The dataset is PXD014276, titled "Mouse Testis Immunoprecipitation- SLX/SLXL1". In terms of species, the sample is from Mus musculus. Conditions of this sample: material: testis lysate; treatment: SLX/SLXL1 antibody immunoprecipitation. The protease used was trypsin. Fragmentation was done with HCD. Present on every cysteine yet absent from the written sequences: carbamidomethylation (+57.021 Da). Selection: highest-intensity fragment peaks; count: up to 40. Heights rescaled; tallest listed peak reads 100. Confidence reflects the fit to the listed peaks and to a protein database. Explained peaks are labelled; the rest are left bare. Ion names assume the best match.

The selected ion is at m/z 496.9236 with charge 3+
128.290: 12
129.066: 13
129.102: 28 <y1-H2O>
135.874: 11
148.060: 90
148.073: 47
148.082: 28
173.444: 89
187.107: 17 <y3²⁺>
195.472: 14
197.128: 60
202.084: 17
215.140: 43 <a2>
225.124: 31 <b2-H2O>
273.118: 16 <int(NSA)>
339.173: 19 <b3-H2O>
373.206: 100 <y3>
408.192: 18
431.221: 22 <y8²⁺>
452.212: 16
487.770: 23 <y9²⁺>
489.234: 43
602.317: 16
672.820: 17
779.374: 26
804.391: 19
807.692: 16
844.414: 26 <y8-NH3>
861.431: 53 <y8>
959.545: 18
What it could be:
#1 ELNSAIGTSKDPEK, possible
Neutral mass: 1487.749 Da